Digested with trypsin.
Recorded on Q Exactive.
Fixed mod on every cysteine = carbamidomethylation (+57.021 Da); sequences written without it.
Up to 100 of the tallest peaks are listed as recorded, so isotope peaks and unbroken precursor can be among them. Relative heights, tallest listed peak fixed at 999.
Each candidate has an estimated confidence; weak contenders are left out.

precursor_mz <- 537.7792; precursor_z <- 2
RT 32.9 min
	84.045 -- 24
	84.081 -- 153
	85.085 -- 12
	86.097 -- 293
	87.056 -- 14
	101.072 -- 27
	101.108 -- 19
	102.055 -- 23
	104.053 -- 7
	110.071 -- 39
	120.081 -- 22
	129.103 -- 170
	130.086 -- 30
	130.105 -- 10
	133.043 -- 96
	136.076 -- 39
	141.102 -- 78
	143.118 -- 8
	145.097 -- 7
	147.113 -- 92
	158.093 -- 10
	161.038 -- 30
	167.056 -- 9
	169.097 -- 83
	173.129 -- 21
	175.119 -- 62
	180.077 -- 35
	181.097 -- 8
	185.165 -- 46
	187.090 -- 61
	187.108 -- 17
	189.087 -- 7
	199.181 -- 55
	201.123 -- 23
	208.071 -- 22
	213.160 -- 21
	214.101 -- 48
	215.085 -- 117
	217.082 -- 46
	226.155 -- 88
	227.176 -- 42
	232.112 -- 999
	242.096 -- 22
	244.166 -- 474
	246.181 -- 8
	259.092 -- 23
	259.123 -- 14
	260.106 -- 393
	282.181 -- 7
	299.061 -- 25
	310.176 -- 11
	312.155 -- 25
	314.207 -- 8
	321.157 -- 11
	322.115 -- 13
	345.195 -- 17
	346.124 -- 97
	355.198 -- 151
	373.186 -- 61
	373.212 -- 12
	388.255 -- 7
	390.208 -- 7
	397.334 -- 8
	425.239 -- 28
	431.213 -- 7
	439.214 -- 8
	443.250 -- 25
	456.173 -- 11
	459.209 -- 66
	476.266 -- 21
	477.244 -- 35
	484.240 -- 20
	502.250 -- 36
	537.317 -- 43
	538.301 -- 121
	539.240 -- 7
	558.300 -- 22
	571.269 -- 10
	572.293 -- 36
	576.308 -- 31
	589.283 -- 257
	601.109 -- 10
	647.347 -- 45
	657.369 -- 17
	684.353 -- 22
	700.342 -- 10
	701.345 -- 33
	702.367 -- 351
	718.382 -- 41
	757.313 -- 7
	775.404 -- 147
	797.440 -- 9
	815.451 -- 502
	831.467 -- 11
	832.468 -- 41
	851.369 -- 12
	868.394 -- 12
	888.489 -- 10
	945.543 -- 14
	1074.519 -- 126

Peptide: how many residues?
Peptide length = 9 residues.

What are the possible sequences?
CVIISEEPK
Confidence: firm

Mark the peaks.
147.113 (y(1)) | 244.166 (y(2)) | 373.212 (y(3)) | 502.250 (y(4)) | 589.283 (y(5)) | 702.367 (y(6)) | 815.451 (y(7)) | 260.106 (b(2)) | 373.186 (b(3)) | 129.103 (y(1)-H2O) | 130.086 (y(1)-NH3) | 226.155 (y(2)-H2O) | 355.198 (y(3)-H2O) | 484.240 (y(4)-H2O) | 571.269 (y(5)-H2O) | 684.353 (y(6)-H2O) | 797.440 (y(7)-H2O) | 242.096 (b(2)-H2O) | 133.043 (a(1)) | 232.112 (a(2)) | 345.195 (a(3)) | 173.129 (int(IS-CO)) | 185.165 (int(VI-CO)) | 189.087 (int(SE-CO)) | 199.181 (int(II-CO)) | 201.123 (int(IS)) | 213.160 (int(VI)) | 217.082 (int(SE)) | 227.176 (int(II)) | 259.092 (int(EE)) | 314.207 (int(IIS)) | 346.124 (int(SEE)) | 443.250 (int(IISE)) | 459.209 (int(ISEE)) | 84.045 (imm(E-H2O)) | 84.081 (imm(K-NH3)) | 86.097 (imm(L/I)) | 101.108 (imm(K)) | 102.055 (imm(E)) | 85.085 (imm(K-NH3) iso1) | 130.105 (y(1)-H2O iso1)

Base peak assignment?
m/z 232.112 is identified as a(2), representing the first 2 residues (CV), charge 1+, minus CO.

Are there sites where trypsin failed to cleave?
No, none.